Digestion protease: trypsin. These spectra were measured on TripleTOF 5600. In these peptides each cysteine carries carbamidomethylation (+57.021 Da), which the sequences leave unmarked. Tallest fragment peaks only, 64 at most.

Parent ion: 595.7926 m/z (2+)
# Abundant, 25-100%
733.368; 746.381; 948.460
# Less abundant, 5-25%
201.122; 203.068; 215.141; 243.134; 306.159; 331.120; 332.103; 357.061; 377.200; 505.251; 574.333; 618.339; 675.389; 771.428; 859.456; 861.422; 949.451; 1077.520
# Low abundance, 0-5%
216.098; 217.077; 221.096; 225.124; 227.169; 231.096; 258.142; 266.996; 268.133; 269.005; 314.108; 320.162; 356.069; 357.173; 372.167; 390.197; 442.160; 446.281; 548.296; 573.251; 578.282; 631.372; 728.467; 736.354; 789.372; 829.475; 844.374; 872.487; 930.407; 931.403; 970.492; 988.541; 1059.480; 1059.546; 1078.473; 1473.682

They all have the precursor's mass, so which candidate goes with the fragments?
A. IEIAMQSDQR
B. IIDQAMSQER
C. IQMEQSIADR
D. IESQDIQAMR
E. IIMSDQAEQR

D: IESQDIQAMR.

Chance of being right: 99%
Assigned peaks: y2 at 306.159 | y3 at 377.200 | y4 at 505.251 | y5 at 618.339 | y6 at 733.368 | y7 at 861.422 | y8 at 948.460 | y9 at 1077.520 | b2 at 243.134 | b5 at 573.251 | y9-H2O at 1059.480 | b2-H2O at 225.124 | a2 at 215.141 | internal-SQ at 216.098